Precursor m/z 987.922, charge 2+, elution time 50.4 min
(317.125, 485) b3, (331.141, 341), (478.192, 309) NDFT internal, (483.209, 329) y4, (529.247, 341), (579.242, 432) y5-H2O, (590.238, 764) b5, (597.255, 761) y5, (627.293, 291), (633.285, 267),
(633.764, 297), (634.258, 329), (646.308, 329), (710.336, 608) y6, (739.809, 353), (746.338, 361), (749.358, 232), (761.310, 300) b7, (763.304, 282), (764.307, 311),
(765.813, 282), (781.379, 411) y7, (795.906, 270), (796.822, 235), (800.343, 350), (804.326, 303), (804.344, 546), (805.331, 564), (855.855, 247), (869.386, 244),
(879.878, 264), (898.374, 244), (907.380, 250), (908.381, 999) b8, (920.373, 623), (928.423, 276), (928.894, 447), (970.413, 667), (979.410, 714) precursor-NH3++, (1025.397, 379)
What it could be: {"VC[Carbamidomethyl]GLC[Carbamidomethyl]GNFDGNALNDFTT": "good"}
Elemental formula: C82H123N23O30S2
Calculated monoisotopic mass: 1973.8248 Da
Cleavages seen: 8 of 17
Order not shown by the fragments: V1-G3, L4-C5, G6-N7, D9-N11, D15-T18

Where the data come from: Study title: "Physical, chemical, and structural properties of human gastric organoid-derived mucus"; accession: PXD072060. The study's record names Homo sapiens and Sus scrofa domesticus. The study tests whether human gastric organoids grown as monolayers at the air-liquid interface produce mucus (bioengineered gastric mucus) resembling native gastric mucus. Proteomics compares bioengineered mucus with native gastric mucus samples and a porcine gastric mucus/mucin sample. Digestion protease: trypsin. Instrument of acquisition: Bruker Daltonics timsTOF series.